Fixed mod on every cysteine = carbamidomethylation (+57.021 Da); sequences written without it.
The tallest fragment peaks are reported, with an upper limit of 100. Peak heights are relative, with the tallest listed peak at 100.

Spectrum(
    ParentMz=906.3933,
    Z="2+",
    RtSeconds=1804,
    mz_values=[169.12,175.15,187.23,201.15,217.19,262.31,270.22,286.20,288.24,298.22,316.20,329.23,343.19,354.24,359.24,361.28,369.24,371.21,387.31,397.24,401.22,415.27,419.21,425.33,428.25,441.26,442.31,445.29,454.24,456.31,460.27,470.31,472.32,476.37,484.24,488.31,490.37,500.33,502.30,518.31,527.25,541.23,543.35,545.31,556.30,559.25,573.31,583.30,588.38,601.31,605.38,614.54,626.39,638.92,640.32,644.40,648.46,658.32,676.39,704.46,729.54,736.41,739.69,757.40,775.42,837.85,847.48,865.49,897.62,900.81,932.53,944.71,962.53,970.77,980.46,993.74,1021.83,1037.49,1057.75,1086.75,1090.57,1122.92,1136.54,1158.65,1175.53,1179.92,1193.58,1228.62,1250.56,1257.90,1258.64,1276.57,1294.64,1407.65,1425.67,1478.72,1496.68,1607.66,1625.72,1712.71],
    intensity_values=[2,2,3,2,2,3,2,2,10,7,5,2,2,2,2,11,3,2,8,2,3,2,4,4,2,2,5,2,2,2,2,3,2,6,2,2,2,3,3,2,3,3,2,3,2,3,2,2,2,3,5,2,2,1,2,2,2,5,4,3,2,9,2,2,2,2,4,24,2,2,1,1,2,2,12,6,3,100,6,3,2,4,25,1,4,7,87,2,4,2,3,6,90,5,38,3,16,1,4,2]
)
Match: VSEAMTGVGDEMEDVSR
Confidence: 99%
Modified residues: none
Molecular formula: C71H118N20O31S2
Calculated mass: 1810.7713 Da
Backbone bonds with an ion: 16 of 16
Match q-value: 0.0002
Measured neutral mass: 1810.772 Da
Order not fixed by the main ion series: none
Ions assigned:
175.15 → y1
187.23 → b2
262.31 → y2
288.24 → a3
298.22 → b3-H2O
316.20 → b3
343.19 → y3-H2O
361.28 → y3
369.24 → b4-H2O
387.31 → b4
476.37 → y4
490.37 → a5
500.33 → b5-H2O
518.31 → b5
601.31 → b6-H2O
605.38 → y5
658.32 → b7-H2O
676.39 → b7
736.41 → y6
757.40 → b8-H2O
775.42 → b8
847.48 → y7-H2O
865.49 → y7
897.62 → p-H2O++
980.46 → y8
1037.49 → y9
1136.54 → y10
1175.53 → y11-H2O
1193.58 → y11
1276.57 → y12-H2O
1294.64 → y12
1407.65 → y13-H2O
1425.67 → y13
1478.72 → y14-H2O
1496.68 → y14
1625.72 → y15
1712.71 → y16

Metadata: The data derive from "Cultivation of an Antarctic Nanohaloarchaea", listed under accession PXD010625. Cleavage enzyme: trypsin. Spectrometer: Orbitrap Fusion Lumos. Fragment m/z values are accurate only to about 0.5.